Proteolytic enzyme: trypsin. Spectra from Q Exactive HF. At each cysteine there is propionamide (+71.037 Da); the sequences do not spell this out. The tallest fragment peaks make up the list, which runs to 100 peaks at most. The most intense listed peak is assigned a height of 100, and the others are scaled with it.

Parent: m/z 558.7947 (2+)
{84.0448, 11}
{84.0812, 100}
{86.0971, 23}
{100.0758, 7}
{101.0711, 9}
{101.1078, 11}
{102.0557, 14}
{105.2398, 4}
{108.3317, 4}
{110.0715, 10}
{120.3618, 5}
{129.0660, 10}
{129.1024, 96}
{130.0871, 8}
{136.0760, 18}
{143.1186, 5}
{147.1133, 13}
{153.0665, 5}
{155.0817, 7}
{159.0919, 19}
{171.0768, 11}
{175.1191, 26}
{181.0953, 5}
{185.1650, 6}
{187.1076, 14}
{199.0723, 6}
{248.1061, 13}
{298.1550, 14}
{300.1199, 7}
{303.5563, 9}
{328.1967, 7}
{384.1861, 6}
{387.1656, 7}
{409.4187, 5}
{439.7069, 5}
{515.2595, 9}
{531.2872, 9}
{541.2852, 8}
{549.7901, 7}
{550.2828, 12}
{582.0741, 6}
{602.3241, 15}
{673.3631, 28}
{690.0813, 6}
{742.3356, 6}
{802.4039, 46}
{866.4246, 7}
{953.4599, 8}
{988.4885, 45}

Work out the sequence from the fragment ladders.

Precursor record: m/z 558.7947 | charge 2+ | neutral mass 1115.575 Da.

y series | from C-terminus | start H2O + H+ (19.018):
y1 175.1191: +156.1013 = R
y(n) 531.2872: +356.1681 = a gap, not read here
y(n) 602.3241: +71.0369 = A
y(n) 673.3631: +71.0390 = A
y(n) 802.4039: +129.0408 = E
y(n) 988.4885: +186.0846 = W
From: last y ion; to: whole peptide (MH+); difference: 128.09 = K

So far the sequence reads KWEAA<356.1681>R, with masses in place of the unread parts.

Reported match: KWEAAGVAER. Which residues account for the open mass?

GVAE weighs 356.170, for the gap of 356.1681.
Total: 1115.572 Da calculated, 1115.575 Da from the precursor.

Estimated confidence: almost certain
Fragment assignments:
84.0448	immonium E-H2O
84.0812	immonium K-NH3
101.1078	a1
102.0557	immonium E
159.0919	immonium W
175.1191	y1
298.1550	b2-NH3
387.1656	int. WEA
515.2595	b4
531.2872	y5
549.7901	p-H2O^2
550.2828	p-NH3^2
602.3241	y6
673.3631	y7
802.4039	y8
988.4885	y9